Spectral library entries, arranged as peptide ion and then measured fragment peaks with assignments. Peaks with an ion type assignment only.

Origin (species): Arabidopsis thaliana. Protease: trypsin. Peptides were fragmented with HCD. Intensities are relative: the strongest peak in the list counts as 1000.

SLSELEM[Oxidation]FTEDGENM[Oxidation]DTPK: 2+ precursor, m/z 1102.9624
173.128=655 a2
201.124=736 b2
226.153=250 y2-H2O
244.166=792 y2
270.145=513 b3-H2O
288.155=334 b3
330.166=533 LSE internal
345.214=332 y3
399.187=627 b4-H2O
417.198=515 b4
721.322=385 y6
843.384=708 y8-CH4SO
907.379=762 y8
1022.414=628 y9
1151.442=378 y10
1188.495=881 y11-CH4SO
1252.497=1000 y11
1399.557=836 y12
1482.613=625 y13-CH4SO
Confidence in the match: confident

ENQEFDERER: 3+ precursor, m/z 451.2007
120.080=334 immonium F
158.092=91 y1-NH3
175.119=519 y1
226.082=181 b2-H2O
230.635=147 y3++
286.151=364 y2-H2O
295.156=1000 y4++
304.162=92 y2
344.154=84 a3
352.669=236 y5++
426.205=389 y6++
481.718=171 y7-H2O++
490.726=85 y7++
491.226=99 y7++ iso1
546.245=431 y8-NH3++
554.756=70 y8++
572.275=88 y4-NH3
611.776=73 y9++
687.301=157 y5-NH3
Confidence in the match: confident

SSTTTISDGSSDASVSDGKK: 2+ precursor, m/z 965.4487
175.071=43 b2
185.092=125 TT-H2O internal
186.124=52 GK internal
187.143=56 TI-CO internal
203.102=35 TT internal
215.138=30 TI internal
258.108=147 b3-H2O
332.229=242 y3
359.157=136 b4-H2O
388.181=81 SDGK internal
429.247=30 y4-H2O
447.257=250 y4
460.204=301 b5-H2O
478.215=44 b5
516.278=54 y5-H2O
534.289=395 y5
573.290=72 b6-H2O
633.357=105 y6
670.308=38 y14++
720.388=158 y7
773.416=34 y8-H2O
791.427=241 y8
906.452=80 y9
993.485=163 y10
1080.515=88 y11
1119.522=98 y12-H2O
1137.538=381 y12
1234.553=66 y13-H2O
1252.566=273 y13
1321.585=273 y14-H2O
1339.596=1000 y14
1434.670=80 y15-H2O
1452.678=262 y15
1553.727=116 y16
1654.768=40 y17
Confidence in the match: confident

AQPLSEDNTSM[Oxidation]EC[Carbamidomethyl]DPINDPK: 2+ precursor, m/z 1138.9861
183.076=144 b2-NH3
200.103=368 b2
226.155=128 y2-H2O
244.165=1000 y2
280.166=65 PLS-H2O internal
297.156=101 b3
298.176=201 PLS internal
359.193=59 y3
427.219=89 PLSE internal
440.214=364 DPIN internal
473.236=169 y4
542.247=229 PLSED internal
656.285=83 PLSEDN internal
666.346=56 y6-NH3
683.372=993 y6
798.396=101 y7
958.433=106 y8
1039.433=92 y18++
1087.466=97 y9
1234.500=53 y10
1257.537=114 y11-CH4SO
1422.585=76 y12
1651.659=69 y14
Confidence in the match: confident

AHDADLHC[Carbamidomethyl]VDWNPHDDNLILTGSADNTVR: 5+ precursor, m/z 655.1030
175.119=221 y1
209.102=451 b2
489.278=463 y4
510.199=249 b5
579.212=199 PHDDN internal
604.305=476 y5
623.279=148 b6
671.602=681 b17+++
675.344=377 y6
709.301=292 b18+++
760.339=156 b7
762.373=326 y7
819.396=1000 y8
862.428=350 y16-NH3++
902.430=179 y9-H2O
920.440=701 y9
1006.900=381 b17++
1007.401=558 b17++ iso1
1015.503=249 y10-H2O
1033.523=475 y10
1063.436=345 b18++
1134.460=241 b10
1434.598=166 b12
Confidence in the match: confident